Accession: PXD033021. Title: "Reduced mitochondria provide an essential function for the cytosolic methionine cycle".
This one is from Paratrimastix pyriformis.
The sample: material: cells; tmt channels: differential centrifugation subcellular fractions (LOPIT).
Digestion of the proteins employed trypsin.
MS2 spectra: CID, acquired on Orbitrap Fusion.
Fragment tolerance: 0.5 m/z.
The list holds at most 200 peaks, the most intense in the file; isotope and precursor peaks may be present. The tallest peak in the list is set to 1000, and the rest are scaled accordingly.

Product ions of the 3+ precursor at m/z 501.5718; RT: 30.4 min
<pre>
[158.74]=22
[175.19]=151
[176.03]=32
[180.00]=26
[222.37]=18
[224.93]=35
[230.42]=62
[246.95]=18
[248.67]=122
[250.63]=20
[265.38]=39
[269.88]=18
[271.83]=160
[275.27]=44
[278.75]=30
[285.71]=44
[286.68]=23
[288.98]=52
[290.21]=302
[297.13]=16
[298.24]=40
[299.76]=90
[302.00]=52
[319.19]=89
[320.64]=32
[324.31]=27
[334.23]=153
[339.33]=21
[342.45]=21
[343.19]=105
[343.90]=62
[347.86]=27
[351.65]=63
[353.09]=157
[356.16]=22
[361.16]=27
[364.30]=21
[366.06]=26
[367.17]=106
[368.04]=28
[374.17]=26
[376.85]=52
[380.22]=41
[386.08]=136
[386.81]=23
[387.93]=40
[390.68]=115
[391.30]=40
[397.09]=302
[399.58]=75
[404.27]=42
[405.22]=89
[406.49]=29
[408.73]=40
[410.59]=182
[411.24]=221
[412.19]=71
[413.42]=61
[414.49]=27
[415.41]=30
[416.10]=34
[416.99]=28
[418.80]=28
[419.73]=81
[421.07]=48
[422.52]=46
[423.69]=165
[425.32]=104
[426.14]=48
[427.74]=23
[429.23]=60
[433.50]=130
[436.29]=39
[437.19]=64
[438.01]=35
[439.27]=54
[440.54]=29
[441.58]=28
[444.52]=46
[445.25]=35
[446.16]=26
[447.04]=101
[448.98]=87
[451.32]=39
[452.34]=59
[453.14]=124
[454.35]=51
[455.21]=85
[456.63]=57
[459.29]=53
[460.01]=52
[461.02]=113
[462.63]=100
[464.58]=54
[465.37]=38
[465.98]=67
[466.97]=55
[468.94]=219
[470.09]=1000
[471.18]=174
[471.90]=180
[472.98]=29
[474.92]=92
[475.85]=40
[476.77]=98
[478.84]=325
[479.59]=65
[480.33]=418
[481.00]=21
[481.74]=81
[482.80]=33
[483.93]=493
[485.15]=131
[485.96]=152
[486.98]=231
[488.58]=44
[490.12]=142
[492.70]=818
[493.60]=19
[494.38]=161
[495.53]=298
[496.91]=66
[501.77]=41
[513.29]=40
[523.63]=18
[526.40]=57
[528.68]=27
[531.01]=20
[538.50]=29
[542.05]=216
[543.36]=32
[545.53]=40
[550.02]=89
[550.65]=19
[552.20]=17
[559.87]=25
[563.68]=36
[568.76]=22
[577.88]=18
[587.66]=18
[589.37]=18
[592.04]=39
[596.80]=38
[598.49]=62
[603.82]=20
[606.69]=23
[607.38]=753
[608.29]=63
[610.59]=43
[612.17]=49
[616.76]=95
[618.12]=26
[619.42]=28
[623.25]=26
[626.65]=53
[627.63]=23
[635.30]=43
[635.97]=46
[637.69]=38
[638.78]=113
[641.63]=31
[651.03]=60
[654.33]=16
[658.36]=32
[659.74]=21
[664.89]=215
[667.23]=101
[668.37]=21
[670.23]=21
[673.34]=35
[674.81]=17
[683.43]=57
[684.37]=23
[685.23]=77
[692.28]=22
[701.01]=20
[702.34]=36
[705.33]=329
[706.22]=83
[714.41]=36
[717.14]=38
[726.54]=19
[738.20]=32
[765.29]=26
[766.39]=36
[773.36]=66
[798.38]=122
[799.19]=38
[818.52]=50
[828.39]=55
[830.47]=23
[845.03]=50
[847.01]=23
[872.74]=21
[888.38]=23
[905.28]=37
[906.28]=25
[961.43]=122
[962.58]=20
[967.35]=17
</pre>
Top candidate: (+229.16)-HAC(+57.02)SIYHDDR - 99%
Modified residues: a TMT 6/10/11-plex tag on the N-terminus and carbamidomethylation on C3 | Error: +0.0 ppm | Intensity explained: 19% | Bonds covered: 7 of 9 | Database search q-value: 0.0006 | From protein: Uncharacterized protein (PAPYR_9311, A0ABQ8U8N2) | Residues: 106-115 | Order not shown by the fragments: H1-C3
Ions assigned: 175.19 [y1], 290.21 [y2], 405.22 [y3], 271.83 [y4^2], 705.33 [y5], 353.09 [y5^2], 453.14 [y7^2], 299.76 [b3^2], 343.19 [b4^2], 798.38 [b5], 961.43 [b6], 481.74 [b6^2], 550.02 [b7^2], 607.38 [b8^2], 664.89 [b9^2], 367.17 [b1 or b7^3], 706.22 [y5 13C], 799.19 [b5 13C], 962.58 [b6 13C]